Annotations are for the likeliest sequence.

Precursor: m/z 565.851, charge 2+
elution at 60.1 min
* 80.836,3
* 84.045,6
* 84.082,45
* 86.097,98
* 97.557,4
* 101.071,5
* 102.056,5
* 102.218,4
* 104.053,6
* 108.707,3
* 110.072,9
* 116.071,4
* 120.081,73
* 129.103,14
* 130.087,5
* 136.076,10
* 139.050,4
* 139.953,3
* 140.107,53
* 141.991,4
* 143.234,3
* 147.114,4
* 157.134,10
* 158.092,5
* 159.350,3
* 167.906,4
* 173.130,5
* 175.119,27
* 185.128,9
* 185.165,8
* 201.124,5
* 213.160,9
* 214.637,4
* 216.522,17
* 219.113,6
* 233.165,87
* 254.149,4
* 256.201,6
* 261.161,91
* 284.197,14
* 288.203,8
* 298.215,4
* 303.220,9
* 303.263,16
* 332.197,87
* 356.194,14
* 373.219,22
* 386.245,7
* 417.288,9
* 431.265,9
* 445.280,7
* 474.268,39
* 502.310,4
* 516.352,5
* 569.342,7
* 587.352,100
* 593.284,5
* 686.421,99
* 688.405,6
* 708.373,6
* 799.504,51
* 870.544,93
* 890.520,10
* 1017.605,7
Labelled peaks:
175.119 y1 +R
373.219 y3 +PT
474.268 y4 +T
587.352 y5 +L
686.421 y6 +V
799.504 y7 +L
870.544 y8 +A
1017.605 y9 +F
261.161 b2 +LF
332.197 b3 +A
445.280 b4 +L
158.092 y1-17
356.194 y3-17
569.342 y5-18
233.165 a2
417.288 a4
157.134 internal AL-28
185.128 internal AL
185.165 internal LV-28
213.160 internal LV
219.113 internal FA
284.197 internal ALV
431.265 internal FALV
86.097 Imm-L/I
120.081 Imm-F
Sequence: LFALVLTPTR, confident
Mods: none
Molecular formula: C54H91N13O13
Monoisotopic mass: 1129.6859 Da
Intensity explained: 75%
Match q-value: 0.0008
From protein: Probable ATP-dependent RNA helicase DDX47 (DDX47, Q9H0S4)
Protein positions: 93-102
Protein's organism: Homo sapiens
Measured neutral mass: 1129.687 Da

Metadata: Sample species: Homo sapiens. Enzyme: trypsin. The instrument in this experiment was Q Exactive HF; ions were fragmented by HCD.